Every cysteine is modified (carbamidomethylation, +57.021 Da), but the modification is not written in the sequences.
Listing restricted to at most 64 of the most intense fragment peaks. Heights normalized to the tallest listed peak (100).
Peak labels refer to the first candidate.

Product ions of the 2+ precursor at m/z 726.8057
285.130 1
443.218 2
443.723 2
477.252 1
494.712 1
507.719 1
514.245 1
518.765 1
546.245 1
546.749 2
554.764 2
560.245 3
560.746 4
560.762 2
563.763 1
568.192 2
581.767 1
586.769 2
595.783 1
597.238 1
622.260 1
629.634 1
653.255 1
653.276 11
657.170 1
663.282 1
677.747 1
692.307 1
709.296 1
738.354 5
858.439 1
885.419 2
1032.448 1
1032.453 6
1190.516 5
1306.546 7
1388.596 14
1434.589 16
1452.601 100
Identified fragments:
y5: 568.192
b6: 738.354
b7 +F: 885.419
b7 2+: 443.218
b8 +M[Oxidation]: 1032.453
b9 2+ +S: 560.245
b10 +A: 1190.516
b11 2+ +D: 653.276
b8-H2O 2+: 507.719
b10-H2O 2+: 586.769
precursor: 1452.601
b7 2+ 13C: 443.723
b9 2+ 13C: 560.746
Putative peptide: TLDRDHFM[Oxidation]SADE
Conf.: very strong
Modified residues: oxidation on M8
Formula: C59H89N17O24S
Monoisotopic mass: 1451.5987 Da
Mass error: -1.3 ppm
Backbone bonds with an ion: 6 of 11
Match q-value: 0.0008
Protein match: ATP-dependent Clp protease proteolytic subunit (clpP, B8GX16)
Organism: Caulobacter vibrioides
Measured neutral mass: 1451.597 Da
Residues whose order the peaks leave open: T1-H6

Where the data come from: Origin (species): Caulobacter vibrioides NA1000. Periplasmic/OM extraction with Zwittergent, FASP digestion with trypsin or trypsin/Glu-C, nanoElute C18 column, timsTOF Pro PASEF, Mascot search. Sample conditions: strain: NA1000; medium: PYE. Proteins were digested with trypsin. Run on timsTOF Pro.